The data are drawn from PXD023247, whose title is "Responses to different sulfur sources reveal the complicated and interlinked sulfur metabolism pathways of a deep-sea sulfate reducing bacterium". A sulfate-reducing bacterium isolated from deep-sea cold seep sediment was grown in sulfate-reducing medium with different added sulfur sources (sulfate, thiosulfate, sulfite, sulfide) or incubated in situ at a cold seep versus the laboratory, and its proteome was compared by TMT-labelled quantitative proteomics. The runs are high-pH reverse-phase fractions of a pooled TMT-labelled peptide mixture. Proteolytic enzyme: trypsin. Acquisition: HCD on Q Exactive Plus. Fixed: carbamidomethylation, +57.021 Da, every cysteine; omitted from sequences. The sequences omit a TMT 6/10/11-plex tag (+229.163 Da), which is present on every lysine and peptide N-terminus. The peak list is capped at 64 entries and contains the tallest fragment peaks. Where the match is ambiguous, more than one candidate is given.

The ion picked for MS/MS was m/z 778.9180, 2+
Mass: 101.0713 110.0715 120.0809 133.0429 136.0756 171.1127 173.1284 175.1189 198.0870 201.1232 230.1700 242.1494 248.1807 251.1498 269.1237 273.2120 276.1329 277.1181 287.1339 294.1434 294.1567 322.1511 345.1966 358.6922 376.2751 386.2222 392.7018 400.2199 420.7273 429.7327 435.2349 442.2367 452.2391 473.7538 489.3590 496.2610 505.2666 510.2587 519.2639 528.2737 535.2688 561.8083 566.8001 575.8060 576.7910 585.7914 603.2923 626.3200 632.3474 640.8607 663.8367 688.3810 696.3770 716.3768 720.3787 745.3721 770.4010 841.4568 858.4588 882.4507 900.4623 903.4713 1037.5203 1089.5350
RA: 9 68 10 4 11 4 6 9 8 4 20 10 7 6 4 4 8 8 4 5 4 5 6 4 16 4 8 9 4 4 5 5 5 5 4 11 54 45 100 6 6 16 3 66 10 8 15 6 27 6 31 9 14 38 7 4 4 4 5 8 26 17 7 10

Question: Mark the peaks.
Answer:
mz,ion
294.1434,y2
841.4568,y7
345.1966,b1
603.2923,b4
716.3768,b5
900.4623,b7
1037.5203,b8
519.2639,b8²⁺
575.8060,b9²⁺
632.3474,b10²⁺
696.3770,b11²⁺
276.1329,y2-H2O
277.1181,y2-NH3
882.4507,b7-H2O
510.2587,b8-H2O²⁺
566.8001,b9-H2O²⁺
688.3810,a5
770.4010,prec-NH3²⁺
242.1494,internal LQ
251.1498,internal HL
322.1511,internal PSH
435.2349,internal LPSH
101.0713,immonium Q
110.0715,immonium H
120.0809,immonium F
230.1700,intact tag

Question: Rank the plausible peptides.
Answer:
- DSGNLPSHLLQF, probability 99%

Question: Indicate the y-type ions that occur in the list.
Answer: y2 and y7.

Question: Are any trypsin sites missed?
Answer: None.

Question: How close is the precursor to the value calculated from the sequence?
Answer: +1.1 ppm, based on a calculated m/z of 778.9171.